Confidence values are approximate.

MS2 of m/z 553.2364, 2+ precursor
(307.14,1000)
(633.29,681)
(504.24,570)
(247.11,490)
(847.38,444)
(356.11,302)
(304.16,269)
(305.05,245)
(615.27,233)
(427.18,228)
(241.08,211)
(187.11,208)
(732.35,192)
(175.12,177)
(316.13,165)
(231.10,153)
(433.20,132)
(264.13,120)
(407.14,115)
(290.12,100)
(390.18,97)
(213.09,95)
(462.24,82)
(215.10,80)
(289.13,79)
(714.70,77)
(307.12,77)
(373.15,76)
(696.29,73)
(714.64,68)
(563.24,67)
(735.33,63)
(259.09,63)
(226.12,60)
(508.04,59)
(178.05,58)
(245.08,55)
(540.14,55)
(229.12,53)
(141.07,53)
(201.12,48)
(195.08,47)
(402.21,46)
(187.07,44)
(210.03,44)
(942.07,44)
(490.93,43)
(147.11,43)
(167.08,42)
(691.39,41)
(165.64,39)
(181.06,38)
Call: EEDVEAEER (near certain)
Calculated mass: 1104.4571 Da
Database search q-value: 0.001
From protein: Pro-thyrotropin-releasing hormone (Trh, Q62361)
Position in protein: 86-94
Order not fixed by the main ion series: none
Fragment matches: 175.12 -> y1, 187.11 -> int. DV-CO, 201.12 -> int. VE-CO, 215.10 -> int. DV, 229.12 -> int. VE, 231.10 -> a2, 241.08 -> b2-H2O, 245.08 -> int. ED, 259.09 -> b2, 304.16 -> y2, 356.11 -> b3-H2O, 433.20 -> y3, 504.24 -> y4, 615.27 -> y5-H2O, 633.29 -> y5, 732.35 -> y6, 847.38 -> y7

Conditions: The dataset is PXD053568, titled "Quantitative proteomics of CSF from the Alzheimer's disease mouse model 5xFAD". Source species: Mus musculus. The protein sample was treated with trypsin for digestion. How were the spectra acquired? On Q Exactive HF, using HCD.